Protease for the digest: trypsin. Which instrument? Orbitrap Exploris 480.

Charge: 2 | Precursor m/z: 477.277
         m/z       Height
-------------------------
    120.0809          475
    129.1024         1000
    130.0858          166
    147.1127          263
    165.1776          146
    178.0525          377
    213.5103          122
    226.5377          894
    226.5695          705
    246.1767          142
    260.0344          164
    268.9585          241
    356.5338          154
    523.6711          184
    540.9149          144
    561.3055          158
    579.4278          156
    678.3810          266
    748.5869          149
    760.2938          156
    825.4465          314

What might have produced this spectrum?
KFVDAFVK
Est. probability: 99%

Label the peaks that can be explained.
{"y1-H2O": 129.1024, "imm F": 120.0809, "y7": 825.4465, "y6": 678.3810, "y1": 147.1127, "y1-NH3": 130.0858, "b5": 561.3055, "y2": 246.1767}

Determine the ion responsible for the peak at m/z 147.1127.
The signal at m/z 147.1127 corresponds to y1, namely the last residue (K), charge 1+.

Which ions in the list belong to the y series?
y1, y2, y6 and y7.

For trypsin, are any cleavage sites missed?
Missed sites: 1, after K1.